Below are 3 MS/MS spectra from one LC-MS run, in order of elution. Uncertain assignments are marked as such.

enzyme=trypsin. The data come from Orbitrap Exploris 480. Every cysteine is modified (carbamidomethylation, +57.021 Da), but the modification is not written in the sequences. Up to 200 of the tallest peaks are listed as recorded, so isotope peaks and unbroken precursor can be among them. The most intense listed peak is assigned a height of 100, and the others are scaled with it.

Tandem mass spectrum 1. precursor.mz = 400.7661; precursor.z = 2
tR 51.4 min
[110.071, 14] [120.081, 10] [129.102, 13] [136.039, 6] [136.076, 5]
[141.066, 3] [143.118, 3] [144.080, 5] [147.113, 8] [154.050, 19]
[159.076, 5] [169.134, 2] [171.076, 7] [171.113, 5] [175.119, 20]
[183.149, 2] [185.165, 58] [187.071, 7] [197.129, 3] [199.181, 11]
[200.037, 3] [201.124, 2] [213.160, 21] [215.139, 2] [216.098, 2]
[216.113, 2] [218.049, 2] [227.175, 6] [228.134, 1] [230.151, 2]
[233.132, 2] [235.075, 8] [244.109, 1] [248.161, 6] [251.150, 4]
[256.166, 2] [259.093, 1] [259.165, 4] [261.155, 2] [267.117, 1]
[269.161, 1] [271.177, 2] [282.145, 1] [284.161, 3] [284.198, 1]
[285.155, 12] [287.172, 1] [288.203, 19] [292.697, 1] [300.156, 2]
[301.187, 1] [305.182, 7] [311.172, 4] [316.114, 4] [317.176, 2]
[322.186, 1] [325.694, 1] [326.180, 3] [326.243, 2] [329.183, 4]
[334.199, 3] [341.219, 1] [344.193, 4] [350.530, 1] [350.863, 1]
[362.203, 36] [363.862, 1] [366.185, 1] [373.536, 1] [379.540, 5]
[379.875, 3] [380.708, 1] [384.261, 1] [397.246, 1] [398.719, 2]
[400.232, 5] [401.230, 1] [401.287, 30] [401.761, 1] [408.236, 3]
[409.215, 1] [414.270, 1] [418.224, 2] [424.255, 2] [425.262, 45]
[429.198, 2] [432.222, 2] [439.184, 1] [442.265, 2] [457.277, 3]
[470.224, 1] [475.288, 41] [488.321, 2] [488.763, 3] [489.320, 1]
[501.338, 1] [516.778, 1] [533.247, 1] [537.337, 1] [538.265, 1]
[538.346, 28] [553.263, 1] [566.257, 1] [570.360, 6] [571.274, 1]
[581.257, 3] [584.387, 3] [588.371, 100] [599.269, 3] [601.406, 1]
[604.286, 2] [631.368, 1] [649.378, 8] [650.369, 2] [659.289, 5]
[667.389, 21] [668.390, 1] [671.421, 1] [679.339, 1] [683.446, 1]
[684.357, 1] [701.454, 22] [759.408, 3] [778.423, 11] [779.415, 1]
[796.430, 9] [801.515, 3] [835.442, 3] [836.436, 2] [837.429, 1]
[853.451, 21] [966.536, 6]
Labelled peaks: 147.113 = y1, 248.161 = y2, 305.182 = y3, 362.203 = y4, 475.288 = y5, 588.371 = y6, 701.454 = y7, 213.160 = b2, 326.243 = b3, 129.102 = y1-H2O, 230.151 = y2-H2O, 287.172 = y3-H2O, 344.193 = y4-H2O, 457.277 = y5-H2O, 570.360 = y6-H2O, 683.446 = y7-H2O, 185.165 = a2, 141.066 = int. GT-H2O, 143.118 = int. LG-CO, 159.076 = int. GT, 171.113 = int. LG, 199.181 = int. II-CO, 216.098 = int. GGT, 227.175 = int. II, 228.134 = int. LGG, 284.198 = int. ILG, 329.183 = int. LGGT, 341.219 = int. ILGG
Sequences that fit:
#1 VIILGGTK | 99%
Probable second peptide in the scan: SM[+15.9949]LGEELHLR/3 at m/z 400.87, with 175.119 = y1, 235.075 = b2, 288.203 = y2, 425.262 = y3, 538.346 = y4, 667.389 = y5, 796.430 = y6, 853.451 = y7, 966.536 = y8

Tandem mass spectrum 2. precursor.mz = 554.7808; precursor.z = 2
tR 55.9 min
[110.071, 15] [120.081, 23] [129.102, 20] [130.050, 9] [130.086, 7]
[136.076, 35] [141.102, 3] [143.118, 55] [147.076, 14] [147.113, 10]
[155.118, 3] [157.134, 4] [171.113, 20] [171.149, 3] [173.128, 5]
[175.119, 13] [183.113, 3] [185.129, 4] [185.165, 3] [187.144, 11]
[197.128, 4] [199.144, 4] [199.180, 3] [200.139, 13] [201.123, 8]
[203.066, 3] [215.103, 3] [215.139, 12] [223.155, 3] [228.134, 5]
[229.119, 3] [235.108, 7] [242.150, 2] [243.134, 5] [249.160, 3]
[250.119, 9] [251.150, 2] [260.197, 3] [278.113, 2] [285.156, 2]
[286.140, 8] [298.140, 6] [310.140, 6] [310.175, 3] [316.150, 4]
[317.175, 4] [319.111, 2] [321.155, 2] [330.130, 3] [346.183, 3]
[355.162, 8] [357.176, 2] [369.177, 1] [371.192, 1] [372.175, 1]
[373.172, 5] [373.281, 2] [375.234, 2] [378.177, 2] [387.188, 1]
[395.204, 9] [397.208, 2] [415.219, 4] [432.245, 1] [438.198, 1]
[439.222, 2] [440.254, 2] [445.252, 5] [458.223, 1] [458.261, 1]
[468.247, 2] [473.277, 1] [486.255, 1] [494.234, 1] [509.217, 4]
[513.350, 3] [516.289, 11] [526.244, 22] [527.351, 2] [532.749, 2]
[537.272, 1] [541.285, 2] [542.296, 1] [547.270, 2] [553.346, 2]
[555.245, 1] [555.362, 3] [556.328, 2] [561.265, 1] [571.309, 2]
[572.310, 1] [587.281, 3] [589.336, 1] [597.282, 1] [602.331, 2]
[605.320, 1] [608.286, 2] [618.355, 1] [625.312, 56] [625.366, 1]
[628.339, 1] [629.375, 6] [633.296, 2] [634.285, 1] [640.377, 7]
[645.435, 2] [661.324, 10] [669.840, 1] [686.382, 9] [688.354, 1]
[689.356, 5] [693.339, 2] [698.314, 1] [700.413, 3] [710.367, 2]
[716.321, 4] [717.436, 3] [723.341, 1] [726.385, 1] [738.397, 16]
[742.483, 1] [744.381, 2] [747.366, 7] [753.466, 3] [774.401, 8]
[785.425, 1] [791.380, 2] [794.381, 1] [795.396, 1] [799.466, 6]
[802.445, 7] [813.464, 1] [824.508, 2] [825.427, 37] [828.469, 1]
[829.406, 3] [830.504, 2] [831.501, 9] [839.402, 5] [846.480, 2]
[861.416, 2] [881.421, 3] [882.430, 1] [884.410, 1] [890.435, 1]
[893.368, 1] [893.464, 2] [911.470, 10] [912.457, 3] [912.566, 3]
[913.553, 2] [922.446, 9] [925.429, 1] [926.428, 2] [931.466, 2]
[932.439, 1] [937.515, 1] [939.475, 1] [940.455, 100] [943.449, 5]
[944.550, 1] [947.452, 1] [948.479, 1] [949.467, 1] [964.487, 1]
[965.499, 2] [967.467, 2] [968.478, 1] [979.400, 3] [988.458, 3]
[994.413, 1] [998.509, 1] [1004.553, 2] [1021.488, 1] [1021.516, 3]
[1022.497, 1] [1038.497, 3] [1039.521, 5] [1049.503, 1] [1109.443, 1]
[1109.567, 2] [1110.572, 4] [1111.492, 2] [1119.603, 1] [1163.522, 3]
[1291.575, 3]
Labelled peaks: none made
Sequences that fit: none found

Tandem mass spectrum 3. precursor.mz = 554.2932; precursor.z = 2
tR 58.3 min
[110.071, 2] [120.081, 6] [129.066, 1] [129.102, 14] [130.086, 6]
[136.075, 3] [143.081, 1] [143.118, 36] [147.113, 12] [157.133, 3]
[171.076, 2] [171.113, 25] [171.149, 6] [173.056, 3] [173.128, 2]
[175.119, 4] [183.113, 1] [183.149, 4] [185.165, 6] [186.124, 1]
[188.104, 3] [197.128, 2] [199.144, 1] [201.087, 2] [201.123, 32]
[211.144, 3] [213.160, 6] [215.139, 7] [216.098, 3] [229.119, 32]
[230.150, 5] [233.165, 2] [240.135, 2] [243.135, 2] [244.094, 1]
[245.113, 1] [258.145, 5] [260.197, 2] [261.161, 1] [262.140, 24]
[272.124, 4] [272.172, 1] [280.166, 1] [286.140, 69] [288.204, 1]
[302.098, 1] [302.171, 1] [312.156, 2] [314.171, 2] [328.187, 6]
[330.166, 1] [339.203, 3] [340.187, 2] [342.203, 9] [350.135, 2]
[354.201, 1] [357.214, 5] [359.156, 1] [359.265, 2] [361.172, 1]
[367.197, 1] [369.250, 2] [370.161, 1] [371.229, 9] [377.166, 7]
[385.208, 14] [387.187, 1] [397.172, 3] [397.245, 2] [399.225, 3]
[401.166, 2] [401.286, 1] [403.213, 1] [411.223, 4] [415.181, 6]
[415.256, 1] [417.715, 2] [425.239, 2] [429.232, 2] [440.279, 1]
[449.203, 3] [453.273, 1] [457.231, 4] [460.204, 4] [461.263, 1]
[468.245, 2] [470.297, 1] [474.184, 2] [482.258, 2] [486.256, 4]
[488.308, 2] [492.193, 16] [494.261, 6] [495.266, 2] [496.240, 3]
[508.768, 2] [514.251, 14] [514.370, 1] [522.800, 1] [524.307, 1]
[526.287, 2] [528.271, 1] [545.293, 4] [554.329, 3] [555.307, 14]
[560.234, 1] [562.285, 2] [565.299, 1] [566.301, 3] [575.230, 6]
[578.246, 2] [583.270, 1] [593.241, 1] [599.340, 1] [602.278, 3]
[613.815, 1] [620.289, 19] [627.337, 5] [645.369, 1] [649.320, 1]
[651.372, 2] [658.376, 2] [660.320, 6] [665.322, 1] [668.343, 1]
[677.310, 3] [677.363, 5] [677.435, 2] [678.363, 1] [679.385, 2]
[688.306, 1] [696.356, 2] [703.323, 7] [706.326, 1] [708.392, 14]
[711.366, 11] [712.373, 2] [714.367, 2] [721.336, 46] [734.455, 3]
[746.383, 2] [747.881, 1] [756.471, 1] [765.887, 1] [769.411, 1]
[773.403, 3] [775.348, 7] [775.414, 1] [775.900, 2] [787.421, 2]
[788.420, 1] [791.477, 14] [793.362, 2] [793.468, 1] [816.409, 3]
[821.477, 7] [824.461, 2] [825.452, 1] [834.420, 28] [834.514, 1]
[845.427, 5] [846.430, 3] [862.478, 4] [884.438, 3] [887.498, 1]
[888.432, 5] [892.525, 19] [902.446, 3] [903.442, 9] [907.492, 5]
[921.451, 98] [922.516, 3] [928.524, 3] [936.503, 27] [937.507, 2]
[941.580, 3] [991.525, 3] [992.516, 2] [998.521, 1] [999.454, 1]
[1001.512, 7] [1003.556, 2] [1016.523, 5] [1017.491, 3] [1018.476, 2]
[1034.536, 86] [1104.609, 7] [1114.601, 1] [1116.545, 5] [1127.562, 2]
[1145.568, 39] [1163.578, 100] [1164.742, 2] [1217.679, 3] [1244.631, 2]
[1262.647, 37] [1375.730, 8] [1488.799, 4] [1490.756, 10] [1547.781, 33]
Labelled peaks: none made
Sequences that fit: unknown
Several fragments fit a peptide of similar m/z: AVAEAILEGKPLYER/3 at m/z 553.64, with 171.113 = b2, 175.119 = y1, 677.363 = y5, 862.478 = y7, 991.525 = y8, 1104.609 = y9, 1488.799 = y13